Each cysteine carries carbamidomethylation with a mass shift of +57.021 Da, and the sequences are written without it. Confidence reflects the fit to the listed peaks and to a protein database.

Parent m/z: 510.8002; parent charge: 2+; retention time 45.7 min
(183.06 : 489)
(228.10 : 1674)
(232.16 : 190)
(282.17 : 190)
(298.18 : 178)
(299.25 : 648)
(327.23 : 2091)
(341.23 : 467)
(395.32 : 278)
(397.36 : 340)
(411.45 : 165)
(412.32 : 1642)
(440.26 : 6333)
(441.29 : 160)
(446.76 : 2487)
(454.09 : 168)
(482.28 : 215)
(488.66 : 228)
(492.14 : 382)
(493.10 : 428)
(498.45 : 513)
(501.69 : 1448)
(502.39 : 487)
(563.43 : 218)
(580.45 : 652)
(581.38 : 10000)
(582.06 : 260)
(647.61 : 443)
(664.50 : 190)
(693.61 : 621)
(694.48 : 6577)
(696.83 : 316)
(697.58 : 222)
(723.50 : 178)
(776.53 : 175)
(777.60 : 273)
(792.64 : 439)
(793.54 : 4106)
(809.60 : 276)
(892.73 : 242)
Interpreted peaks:
228.10: b3+
299.25: a4+
327.23: b4+
397.36: y8++
412.32: a5+
440.26: b5+
441.29: b5+ isotope
446.76: y9++
482.28: y10++
501.69: parent-H2O++
563.43: y6-H2O+
581.38: y6+
694.48: y7+
776.53: y8-NH3+
793.54: y8+
809.60: b9+
892.73: y9+
Peptide candidates: {"GAVVLPNGTGK(+8.01)": "99%"}
Theoretical neutral mass: 1019.5855 Da | Precursor error: +0.3 ppm | Matched intensity: 83% | Cleavages seen: 6 of 10 | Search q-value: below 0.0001 | Organism: Staphylococcus aureus | Precursor neutral mass: 1019.586 Da | Residues whose order the peaks leave open: P6-T9, G10-K11

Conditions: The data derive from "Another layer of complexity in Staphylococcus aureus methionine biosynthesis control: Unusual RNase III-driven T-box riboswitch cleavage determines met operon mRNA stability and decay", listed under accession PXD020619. This sample is of Staphylococcus aureus subsp. aureus str. Newman origin. The protease here was trypsin. The fragments were produced by CID. Expect fragment mass errors of up to 0.5 m/z.